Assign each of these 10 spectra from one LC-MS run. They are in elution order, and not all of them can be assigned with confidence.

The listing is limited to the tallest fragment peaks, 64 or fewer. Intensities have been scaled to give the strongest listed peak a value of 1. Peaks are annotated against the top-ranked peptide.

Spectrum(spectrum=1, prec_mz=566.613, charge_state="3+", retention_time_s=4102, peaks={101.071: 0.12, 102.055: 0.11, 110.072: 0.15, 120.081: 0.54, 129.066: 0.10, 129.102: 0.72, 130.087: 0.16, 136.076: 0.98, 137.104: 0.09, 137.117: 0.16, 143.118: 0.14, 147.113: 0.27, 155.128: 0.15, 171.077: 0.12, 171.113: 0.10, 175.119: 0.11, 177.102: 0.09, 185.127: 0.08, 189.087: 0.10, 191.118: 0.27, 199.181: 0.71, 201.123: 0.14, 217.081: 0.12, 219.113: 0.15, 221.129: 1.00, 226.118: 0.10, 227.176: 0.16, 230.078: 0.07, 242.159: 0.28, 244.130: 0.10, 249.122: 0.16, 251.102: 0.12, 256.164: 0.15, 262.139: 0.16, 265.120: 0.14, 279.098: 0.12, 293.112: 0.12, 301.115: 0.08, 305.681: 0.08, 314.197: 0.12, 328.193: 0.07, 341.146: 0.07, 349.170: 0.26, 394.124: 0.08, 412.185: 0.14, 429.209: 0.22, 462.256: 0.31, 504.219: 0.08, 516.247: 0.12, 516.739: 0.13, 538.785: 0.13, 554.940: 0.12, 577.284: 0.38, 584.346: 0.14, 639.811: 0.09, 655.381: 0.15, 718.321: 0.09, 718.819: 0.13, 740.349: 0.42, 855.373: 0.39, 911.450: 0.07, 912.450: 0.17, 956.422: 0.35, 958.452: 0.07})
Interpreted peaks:
- 147.113: y1 +K
- 262.139: y2 +D
- 349.170: y3 +S
- 462.256: y4 +L
- 577.284: y5 +D
- 740.349: y6 +Y
- 855.373: y7 +D
- 956.422: y8 +T
- 227.176: b2 +LI
- 584.346: b5 +KNN[Deamidated]
- 655.381: b6 +A
- 328.193: b6²⁺
- 129.102: y1-H2O
- 130.087: y1-NH3
- 244.130: y2-H2O
- 199.181: a2
- 301.115: int. NN[Deamidated]A
- 394.124: int. DYD
- 429.209: int. KNN[Deamidated]A
- 136.076: immonium Y
Match: LIKNN[Deamidated]ASTDYDLSDK
Conf.: toss-up
Also possible: LIKN[Deamidated]NASTDYDLSDK (toss-up)
Localization is not certain.

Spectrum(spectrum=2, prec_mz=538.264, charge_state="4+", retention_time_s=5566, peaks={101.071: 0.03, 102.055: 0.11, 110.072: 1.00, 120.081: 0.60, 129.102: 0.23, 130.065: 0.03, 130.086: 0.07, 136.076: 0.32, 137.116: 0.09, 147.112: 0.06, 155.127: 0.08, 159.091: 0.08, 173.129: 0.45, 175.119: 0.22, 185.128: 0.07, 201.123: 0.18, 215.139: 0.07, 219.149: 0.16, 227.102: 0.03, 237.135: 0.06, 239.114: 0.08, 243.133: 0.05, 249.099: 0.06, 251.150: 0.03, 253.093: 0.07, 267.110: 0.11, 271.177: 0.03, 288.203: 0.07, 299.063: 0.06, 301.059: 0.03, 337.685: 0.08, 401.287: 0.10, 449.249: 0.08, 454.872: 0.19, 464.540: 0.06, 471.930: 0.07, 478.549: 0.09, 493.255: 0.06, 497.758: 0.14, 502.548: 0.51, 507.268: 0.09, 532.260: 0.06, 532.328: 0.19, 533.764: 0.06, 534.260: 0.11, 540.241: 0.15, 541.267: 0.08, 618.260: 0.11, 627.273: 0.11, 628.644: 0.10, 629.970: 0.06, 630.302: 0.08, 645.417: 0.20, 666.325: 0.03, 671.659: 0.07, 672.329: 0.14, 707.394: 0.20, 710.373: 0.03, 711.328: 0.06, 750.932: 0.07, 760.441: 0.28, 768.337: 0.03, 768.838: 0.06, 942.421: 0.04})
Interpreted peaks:
- 175.119: y1 +R
- 288.203: y2 +L
- 401.287: y3 +L
- 532.328: y4 +M
- 645.417: y5 +L
- 760.441: y6 +D
- 449.249: y7²⁺ +H
- 628.644: y16³⁺
- 671.659: y17³⁺ +Q[Deamidated]
- 267.110: b2 +HQ[Deamidated]
- 540.241: b9²⁺
- 627.273: b11²⁺ +SS
- 502.548: b13³⁺ +HD
- 271.177: y2-NH3
- 249.099: b2-H2O
- 618.260: b11-H2O²⁺
- 239.114: a2
- 533.764: p-H2O⁴⁺
- 173.129: int. SL-CO
- 201.123: int. SL
- 253.093: int. HD
- 102.055: immonium E
- 110.072: immonium H
Match: HQ[Deamidated]SLRPDEDSSHDLMLLR
Conf.: near certain

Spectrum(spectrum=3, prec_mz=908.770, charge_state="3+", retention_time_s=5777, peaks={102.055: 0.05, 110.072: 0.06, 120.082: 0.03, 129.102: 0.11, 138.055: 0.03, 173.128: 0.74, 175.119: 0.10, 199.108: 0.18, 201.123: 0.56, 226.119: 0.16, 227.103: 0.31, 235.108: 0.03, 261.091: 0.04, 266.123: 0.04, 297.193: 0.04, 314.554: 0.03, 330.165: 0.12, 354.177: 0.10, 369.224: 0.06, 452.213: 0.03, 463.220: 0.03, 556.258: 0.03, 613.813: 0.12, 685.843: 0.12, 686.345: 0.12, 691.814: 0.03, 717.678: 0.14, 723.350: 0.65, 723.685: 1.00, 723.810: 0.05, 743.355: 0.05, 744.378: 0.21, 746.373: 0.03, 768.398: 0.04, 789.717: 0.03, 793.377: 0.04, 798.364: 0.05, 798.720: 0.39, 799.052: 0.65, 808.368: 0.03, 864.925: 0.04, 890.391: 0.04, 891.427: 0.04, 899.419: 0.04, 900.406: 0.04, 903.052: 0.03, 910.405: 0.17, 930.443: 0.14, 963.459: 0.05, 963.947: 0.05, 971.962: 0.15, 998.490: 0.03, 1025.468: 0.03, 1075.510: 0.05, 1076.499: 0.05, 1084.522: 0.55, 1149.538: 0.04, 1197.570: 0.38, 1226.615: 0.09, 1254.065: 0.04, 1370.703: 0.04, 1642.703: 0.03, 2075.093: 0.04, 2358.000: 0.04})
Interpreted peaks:
- 175.119: y1 +R
- 744.378: y6
- 930.443: y8 +GE
- 1226.615: y11 +PAK
- 613.813: y11²⁺
- 685.843: y13²⁺ +GS
- 743.355: y14²⁺ +D
- 971.962: y18²⁺
- 1084.522: y20²⁺ +PQ
- 1197.570: y22²⁺ +PE
- 798.720: y22³⁺
- 201.123: b2 +SL
- 330.165: b3 +E
- 556.258: b5 +PE
- 899.419: y17-NH3²⁺
- 963.459: y18-NH3²⁺
- 1075.510: y20-H2O²⁺
- 891.427: b8-H2O
- 173.128: a2
- 199.108: int. EP-CO
- 226.119: int. PQ
- 227.103: int. EP
- 297.193: int. PAK
- 354.177: int. PQQ
- 452.213: int. PEPQ
- 102.055: immonium E
- 686.345: y13²⁺ iso1
- 799.052: y22³⁺ iso1
Match: SLEPEPQQSLEDGSPAKGEPSQAWR picked at isotope +1
Conf.: very likely

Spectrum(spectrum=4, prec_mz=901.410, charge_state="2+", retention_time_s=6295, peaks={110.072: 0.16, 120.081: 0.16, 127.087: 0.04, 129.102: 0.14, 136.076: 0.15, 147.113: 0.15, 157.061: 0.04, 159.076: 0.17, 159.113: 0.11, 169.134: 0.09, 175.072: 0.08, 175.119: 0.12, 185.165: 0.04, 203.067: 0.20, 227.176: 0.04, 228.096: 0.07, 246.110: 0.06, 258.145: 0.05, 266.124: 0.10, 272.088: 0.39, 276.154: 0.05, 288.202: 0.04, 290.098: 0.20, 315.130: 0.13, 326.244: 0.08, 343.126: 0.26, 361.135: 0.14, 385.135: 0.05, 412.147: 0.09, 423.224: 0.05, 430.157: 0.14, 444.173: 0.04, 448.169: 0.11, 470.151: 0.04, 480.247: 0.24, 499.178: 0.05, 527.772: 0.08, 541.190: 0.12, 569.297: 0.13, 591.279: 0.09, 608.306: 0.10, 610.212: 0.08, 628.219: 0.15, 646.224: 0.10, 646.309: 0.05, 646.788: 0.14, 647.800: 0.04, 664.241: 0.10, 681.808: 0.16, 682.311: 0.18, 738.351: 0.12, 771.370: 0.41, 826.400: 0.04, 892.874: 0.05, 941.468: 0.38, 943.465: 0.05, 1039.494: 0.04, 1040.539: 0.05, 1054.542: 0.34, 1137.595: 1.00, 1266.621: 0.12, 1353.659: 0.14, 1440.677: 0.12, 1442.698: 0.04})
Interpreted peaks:
- 147.113: y1 +K
- 276.154: y2 +E
- 423.224: y3 +F
- 480.247: y4 +G
- 608.306: y5 +Q
- 771.370: y6 +Y
- 941.468: y8 +GI
- 1040.539: y9 +V
- 1137.595: y10 +P
- 569.297: y10²⁺
- 1266.621: y11 +E
- 1353.659: y12 +S
- 1440.677: y13 +S
- 203.067: b2 +SD
- 290.098: b3 +S
- 361.135: b4 +A
- 448.169: b5 +S
- 664.241: b7 +SE
- 129.102: y1-H2O
- 258.145: y2-H2O
- 591.279: y5-NH3
- 272.088: b3-H2O
- 343.126: b4-H2O
- 430.157: b5-H2O
- 646.224: b7-H2O
- 175.072: a2
- 159.076: int. SA
- 228.096: int. SAS-H2O
- 246.110: int. SAS
- 120.081: immonium F
- 136.076: immonium Y
Match: SDSASSEPVGIYQGFEK picked at isotope +1
Conf.: very likely

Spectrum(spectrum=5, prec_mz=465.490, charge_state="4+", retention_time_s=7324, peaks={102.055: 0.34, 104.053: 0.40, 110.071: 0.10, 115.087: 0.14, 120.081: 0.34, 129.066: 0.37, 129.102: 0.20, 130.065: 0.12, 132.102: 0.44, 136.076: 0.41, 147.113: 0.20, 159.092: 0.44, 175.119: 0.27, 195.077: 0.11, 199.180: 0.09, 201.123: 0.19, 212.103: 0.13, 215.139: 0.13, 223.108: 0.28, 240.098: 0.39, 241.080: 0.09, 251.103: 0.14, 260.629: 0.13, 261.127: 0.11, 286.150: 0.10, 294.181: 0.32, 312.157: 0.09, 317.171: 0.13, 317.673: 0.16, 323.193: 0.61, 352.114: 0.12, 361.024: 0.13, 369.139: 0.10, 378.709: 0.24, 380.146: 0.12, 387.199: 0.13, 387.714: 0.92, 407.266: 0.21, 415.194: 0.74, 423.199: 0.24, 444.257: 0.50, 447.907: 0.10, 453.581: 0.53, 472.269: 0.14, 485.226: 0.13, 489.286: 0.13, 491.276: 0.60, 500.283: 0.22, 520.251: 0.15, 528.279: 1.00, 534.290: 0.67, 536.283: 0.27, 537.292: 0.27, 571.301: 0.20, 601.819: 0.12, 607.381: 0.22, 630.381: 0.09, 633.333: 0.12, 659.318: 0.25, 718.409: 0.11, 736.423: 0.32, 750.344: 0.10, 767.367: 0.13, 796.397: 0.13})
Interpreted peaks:
- 175.119: y1 +R
- 489.286: y4 +TGR
- 323.193: y6²⁺ +GV
- 387.714: y7²⁺ +E
- 444.257: y8²⁺ +I
- 537.292: y9²⁺ +W
- 601.819: y10²⁺ +E
- 453.581: y11³⁺ +R
- 491.276: y12³⁺ +L
- 534.290: y13³⁺ +E
- 378.709: y7-H2O²⁺
- 240.098: b2-H2O
- 241.080: b2-NH3
- 369.139: b3-H2O
- 767.367: b6-H2O
- 102.055: a1
- 201.123: int. VT
- 286.150: int. RE
- 528.279: int. ELRE
- 159.092: immonium W
Match: EQELREWIEGVTGRR picked at isotope +1
Conf.: very likely

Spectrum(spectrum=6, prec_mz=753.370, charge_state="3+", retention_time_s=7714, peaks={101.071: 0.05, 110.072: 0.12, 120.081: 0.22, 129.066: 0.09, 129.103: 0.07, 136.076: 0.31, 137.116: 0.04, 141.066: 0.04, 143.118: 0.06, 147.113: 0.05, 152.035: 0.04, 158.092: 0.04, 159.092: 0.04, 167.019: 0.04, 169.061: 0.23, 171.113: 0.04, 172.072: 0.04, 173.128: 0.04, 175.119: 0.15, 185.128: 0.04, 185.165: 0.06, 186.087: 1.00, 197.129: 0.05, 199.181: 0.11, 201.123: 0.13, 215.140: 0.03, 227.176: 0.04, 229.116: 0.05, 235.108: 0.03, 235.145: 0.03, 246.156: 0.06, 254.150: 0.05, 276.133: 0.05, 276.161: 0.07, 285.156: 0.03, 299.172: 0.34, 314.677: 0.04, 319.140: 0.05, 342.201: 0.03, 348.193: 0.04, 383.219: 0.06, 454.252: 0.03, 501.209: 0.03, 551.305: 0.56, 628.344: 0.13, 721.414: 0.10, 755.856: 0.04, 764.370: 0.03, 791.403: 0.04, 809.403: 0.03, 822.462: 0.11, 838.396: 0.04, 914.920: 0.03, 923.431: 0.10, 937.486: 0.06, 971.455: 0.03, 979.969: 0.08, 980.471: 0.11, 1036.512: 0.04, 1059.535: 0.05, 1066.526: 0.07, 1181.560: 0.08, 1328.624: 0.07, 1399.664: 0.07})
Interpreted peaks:
- 175.119: y1 +R
- 246.156: y2 +A
- 383.219: y3 +H
- 454.252: y4 +A
- 551.305: y5 +P
- 276.161: y5²⁺
- 721.414: y7 +GL
- 822.462: y8 +T
- 937.486: y9 +D
- 1066.526: y10 +E
- 1181.560: y11 +D
- 1328.624: y12 +F
- 1399.664: y13 +A
- 764.370: y14²⁺ +Q
- 923.431: y17²⁺ +GNF
- 979.969: y18²⁺ +I
- 1036.512: y19²⁺ +I
- 186.087: b2 +GQ
- 299.172: b3 +I
- 755.856: y14-NH3²⁺
- 914.920: y17-NH3²⁺
- 971.455: y18-NH3²⁺
- 169.061: b2-NH3
- 1059.535: b10-NH3
- 158.092: a2
- 143.118: int. IG-CO
- 171.113: int. IG
- 172.072: int. GN
- 199.181: int. II-CO
- 227.176: int. II
- 276.133: int. FQ
- 285.156: int. IGN
- 319.140: int. GNF
- 101.071: immonium Q
- 110.072: immonium H
- 120.081: immonium F
- 980.471: y18²⁺ iso1
Match: GQIIGNFQAFDEDTGLPAHAR picked at isotope +1
Conf.: very likely

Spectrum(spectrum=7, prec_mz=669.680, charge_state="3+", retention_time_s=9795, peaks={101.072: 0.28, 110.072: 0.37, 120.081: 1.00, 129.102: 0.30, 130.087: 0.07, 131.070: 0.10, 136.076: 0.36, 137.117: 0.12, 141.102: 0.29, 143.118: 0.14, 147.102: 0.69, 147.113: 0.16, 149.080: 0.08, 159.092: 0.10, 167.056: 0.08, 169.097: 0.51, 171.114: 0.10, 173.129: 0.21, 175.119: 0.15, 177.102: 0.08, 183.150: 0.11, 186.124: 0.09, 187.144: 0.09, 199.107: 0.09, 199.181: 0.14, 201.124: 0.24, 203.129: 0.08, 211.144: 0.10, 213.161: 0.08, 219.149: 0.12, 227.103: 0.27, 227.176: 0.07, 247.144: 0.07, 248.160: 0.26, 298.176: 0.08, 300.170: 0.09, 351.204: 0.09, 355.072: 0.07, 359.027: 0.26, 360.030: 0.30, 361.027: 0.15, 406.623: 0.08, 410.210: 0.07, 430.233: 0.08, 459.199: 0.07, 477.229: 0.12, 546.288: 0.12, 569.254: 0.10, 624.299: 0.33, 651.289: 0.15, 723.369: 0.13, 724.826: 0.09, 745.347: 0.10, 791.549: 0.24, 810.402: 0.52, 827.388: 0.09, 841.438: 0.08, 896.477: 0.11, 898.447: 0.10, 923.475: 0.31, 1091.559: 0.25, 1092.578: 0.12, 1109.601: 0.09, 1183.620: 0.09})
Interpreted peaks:
- 147.113: y1 +K
- 248.160: y2 +T
- 477.229: y4 +ND
- 624.299: y5 +F
- 723.369: y6 +V
- 810.402: y7 +S
- 923.475: y8 +L
- 1091.559: y10 +PA
- 546.288: y10²⁺
- 300.170: b2 +LW
- 745.347: b6
- 129.102: y1-H2O
- 130.087: y1-NH3
- 827.388: b7-NH3
- 120.081: immonium F
- 159.092: immonium W
Match: LWNTTEVAPALSVFNDTK picked at isotope +1
Conf.: very likely

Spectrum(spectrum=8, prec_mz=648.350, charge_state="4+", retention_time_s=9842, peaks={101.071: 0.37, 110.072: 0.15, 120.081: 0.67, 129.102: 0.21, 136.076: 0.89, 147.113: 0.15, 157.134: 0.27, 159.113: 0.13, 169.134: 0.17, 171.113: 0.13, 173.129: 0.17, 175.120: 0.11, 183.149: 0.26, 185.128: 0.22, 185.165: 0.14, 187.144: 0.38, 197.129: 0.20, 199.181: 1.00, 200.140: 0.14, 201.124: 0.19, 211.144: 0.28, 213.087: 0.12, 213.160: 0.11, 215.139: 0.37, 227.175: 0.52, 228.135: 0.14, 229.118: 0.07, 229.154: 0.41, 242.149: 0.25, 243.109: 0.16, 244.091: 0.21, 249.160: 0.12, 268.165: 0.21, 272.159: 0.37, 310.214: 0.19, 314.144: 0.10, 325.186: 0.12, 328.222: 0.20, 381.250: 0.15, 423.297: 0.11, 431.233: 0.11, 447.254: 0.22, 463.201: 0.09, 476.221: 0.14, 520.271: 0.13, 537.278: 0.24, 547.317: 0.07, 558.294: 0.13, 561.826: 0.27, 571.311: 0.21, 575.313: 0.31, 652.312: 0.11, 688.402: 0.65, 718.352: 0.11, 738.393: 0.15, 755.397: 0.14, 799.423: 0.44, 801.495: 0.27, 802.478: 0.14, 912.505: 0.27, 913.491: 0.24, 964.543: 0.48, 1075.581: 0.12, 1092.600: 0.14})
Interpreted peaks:
- 147.113: y1 +K
- 447.254: y4 +NSV
- 575.313: y5 +Q
- 688.402: y6 +L
- 964.543: y8 +YL
- 1092.600: y9 +Q
- 227.175: b2 +II
- 328.222: b3 +T
- 129.102: y1-H2O
- 229.154: y2-NH3
- 558.294: y5-NH3
- 1075.581: y9-NH3
- 310.214: b3-H2O
- 423.297: b4-H2O
- 199.181: a2
- 272.159: int. ITG
- 314.144: int. QNA
- 101.071: immonium Q
- 136.076: immonium Y
Match: IITITGTQDQIQNAQYLLQNSVK picked at isotope +1
Conf.: long shot
Also possible: IITITGTQDQIQ[Deamidated]NAQYLLQNSVK (long shot); IITITGTQDQIQN[Deamidated]AQYLLQNSVK (long shot); IITITGTQDQ[Deamidated]IQNAQYLLQNSVK (long shot)

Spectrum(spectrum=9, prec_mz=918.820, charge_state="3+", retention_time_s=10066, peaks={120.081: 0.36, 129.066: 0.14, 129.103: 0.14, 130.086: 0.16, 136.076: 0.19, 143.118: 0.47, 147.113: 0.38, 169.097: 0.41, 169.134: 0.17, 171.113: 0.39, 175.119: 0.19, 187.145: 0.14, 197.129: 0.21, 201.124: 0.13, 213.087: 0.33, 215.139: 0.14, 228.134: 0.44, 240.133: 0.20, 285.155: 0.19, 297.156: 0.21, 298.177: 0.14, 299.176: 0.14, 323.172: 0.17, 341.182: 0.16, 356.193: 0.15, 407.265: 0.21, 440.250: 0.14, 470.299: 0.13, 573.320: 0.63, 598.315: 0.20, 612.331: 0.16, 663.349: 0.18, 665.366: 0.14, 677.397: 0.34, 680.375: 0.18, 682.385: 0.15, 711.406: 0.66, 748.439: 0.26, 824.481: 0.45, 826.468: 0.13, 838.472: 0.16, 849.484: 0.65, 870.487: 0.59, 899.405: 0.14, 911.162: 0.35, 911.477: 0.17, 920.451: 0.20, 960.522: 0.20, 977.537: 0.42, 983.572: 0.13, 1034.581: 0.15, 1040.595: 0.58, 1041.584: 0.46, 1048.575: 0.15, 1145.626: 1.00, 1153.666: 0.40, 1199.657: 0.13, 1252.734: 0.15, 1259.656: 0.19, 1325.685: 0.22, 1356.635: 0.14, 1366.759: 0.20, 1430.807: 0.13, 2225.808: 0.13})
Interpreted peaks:
- 147.113: y1 +K
- 407.265: y3 +FL
- 677.397: y6 +GNV
- 748.439: y7 +A
- 849.484: y8 +T
- 977.537: y9 +Q
- 1048.575: y10 +A
- 1145.626: y11 +P
- 573.320: y11²⁺
- 1259.656: y12 +N
- 197.129: b2 +VP
- 440.250: b5 +AAT
- 598.315: b7 +SA
- 711.406: b8 +I
- 824.481: b9 +I
- 1325.685: b14
- 129.103: y1-H2O
- 130.086: y1-NH3
- 960.522: y9-NH3
- 169.134: a2
- 129.066: int. AG
- 143.118: int. GI-CO
- 169.097: int. PA
- 171.113: int. GI
- 187.145: int. IT-CO
- 215.139: int. IT
- 228.134: int. IN
- 240.133: int. PAA
- 285.155: int. GIN
- 297.156: int. PAQ
- 341.182: int. PAAT
- 120.081: immonium F
Match: VPAATSAIITN[Deamidated]DGIGINPAQTAGNVFLK
Conf.: very likely

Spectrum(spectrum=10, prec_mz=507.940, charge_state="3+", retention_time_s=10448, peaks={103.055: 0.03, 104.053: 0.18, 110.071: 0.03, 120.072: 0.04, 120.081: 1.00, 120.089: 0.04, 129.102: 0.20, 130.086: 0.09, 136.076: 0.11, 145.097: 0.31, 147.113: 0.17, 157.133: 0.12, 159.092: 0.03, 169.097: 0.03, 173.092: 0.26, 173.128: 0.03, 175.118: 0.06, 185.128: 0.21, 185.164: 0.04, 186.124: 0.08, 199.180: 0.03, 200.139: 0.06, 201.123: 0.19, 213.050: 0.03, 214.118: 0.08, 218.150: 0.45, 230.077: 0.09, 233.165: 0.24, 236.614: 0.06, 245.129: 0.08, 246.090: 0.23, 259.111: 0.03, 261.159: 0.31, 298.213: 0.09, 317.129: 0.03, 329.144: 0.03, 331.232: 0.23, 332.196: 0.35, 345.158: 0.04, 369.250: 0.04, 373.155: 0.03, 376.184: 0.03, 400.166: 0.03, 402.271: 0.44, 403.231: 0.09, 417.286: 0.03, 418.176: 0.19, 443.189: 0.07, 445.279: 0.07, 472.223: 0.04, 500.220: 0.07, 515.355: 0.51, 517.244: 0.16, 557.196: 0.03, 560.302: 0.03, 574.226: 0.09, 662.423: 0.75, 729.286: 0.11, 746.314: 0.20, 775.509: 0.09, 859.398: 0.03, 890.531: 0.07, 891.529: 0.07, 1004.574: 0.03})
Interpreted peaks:
- 147.113: y1 +K
- 218.150: y2 +A
- 331.232: y3 +I
- 402.271: y4 +A
- 515.355: y5 +L
- 662.423: y6 +F
- 775.509: y7 +L
- 890.531: y8 +D
- 1004.574: y9 +N
- 173.092: b2 +TA
- 418.176: b4 +MN
- 517.244: b5 +V
- 746.314: b7 +ND
- 859.398: b8 +L
- 129.102: y1-H2O
- 130.086: y1-NH3
- 200.139: y2-H2O
- 201.123: y2-NH3
- 400.166: b4-H2O
- 500.220: b5-NH3
- 729.286: b7-NH3
- 145.097: a2
- 157.133: int. LA-CO
- 185.128: int. LA
- 186.124: int. NV-CO
- 214.118: int. NV
- 230.077: int. ND
- 233.165: int. LF-CO
- 246.090: int. MN
- 261.159: int. LF
- 298.213: int. LAI
- 317.129: int. AMN
- 329.144: int. VND
- 332.196: int. FLA
- 345.158: int. MNV
- 369.250: int. LAIA
- 376.184: int. DLF
- 443.189: int. NVND
- 445.279: int. LFLA
- 104.053: immonium M
- 120.081: immonium F
- 891.529: y8 iso1
Match: TAMNVNDLFLAIAK picked at isotope +1
Conf.: very likely

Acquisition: The analysed material came from Homo sapiens. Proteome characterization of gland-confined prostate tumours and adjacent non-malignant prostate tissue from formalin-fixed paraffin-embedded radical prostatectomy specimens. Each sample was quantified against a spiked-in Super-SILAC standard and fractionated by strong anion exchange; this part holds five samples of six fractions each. Sample details: material: prostate tissue, formalin-fixed paraffin-embedded; method: Super-SILAC spike-in standard, SAX fractionation, Q Exactive; extract: whole cell protein extract, FASP digest. The digestion used trypsin. Which fragmentation method? HCD.